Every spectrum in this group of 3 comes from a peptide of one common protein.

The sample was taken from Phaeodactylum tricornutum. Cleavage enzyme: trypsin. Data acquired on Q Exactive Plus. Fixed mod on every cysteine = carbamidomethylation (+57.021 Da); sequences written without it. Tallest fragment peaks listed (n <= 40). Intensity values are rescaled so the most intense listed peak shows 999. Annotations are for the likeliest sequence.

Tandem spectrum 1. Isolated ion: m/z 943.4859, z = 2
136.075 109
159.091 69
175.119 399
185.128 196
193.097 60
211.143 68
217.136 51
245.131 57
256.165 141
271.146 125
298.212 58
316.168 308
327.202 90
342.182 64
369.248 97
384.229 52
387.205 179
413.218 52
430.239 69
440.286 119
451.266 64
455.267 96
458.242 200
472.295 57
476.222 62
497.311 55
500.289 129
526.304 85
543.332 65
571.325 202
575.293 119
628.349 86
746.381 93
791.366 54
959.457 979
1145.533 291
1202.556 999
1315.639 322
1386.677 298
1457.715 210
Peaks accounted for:
- y1 +R, 175.119
- y3 +WD, 476.222
- y4 +V, 575.293
- y6 +SE, 791.366
- y8 +PA, 959.457
- y9 +W, 1145.533
- y10 +G, 1202.556
- y11 +L, 1315.639
- y12 +A, 1386.677
- y13 +A, 1457.715
- b2 +LA, 185.128
- b3 +M, 316.168
- b5 +LA, 500.289
- b6 +A, 571.325
- a5, 472.295
- a6, 543.332
- internal-ML-CO, 217.136
- internal-ML, 245.131
- internal-LAA, 256.165
- internal-LAAL, 369.248
- internal-AMLA, 387.205
- imm(W), 159.091
Suggested sequence: LAMLAALGWPASEVWDR (0.99)

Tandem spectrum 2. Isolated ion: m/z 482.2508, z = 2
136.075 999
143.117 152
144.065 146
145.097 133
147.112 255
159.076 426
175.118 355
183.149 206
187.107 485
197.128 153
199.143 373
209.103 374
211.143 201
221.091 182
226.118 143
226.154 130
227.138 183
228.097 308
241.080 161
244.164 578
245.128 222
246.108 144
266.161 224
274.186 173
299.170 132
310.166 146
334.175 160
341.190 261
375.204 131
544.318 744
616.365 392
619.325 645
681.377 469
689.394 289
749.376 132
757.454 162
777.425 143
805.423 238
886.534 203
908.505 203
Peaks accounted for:
- y1 +K, 147.112
- y2 +P, 244.164
- y3 +M, 375.204
- y5 +PF, 619.325
- y5^2, 310.166
- y7 +SV, 805.423
- b2 +SA, 159.076
- b3 +S, 246.108
- y2-H2O, 226.154
- y2-NH3, 227.138
- b3-H2O, 228.097
Suggested sequence: SASVPFMPK (0.99)

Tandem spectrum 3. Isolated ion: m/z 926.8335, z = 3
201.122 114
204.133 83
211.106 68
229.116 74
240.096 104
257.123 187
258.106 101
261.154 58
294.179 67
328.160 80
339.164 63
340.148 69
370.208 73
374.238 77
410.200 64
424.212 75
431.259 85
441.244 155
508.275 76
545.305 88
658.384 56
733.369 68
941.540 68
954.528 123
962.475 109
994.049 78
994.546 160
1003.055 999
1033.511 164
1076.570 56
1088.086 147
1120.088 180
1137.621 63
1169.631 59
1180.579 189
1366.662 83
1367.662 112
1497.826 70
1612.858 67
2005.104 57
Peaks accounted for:
- y2 +GK, 204.133
- y4 +GL, 374.238
- y5 +G, 431.259
- y6 +N, 545.305
- y7 +L, 658.384
- y10 +PSV, 941.540
- y15, 1497.826
- y16 +D, 1612.858
- y19^2 +PVV, 954.528
- y20 +P, 2005.104
- y20^2, 1003.055
- y21^2 +M(+15.99), 1076.570
- y22^2 +S, 1120.088
- y23^2 +V, 1169.631
- b4, 370.208
- b5 +A, 441.244
- y20-H2O^2, 994.049
- y20-NH3^2, 994.546
- y22-CH4SO^2, 1088.086
- y23-CH4SO^2, 1137.621
- b5-NH3, 424.212
- internal-SL, 201.122
- internal-ANA, 257.123
- internal-PPV, 294.179
- internal-PPVVD, 508.275
Suggested sequence: AIANAVSM(+15.99)PPVVDESLRAPSVLNGGLGK (0.99)

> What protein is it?
Protein fucoxanthin chlorophyll a/c protein (Lhcr10, B7GCV9).

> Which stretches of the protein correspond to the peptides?
SASVPFMPK (46-54), LAMLAALGWPASEVWDR (93-109), AIANAVSMPPVVDESLRAPSVLNGGLGK (110-137).

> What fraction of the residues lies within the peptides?
covered=54; length=232 residues; coverage=23%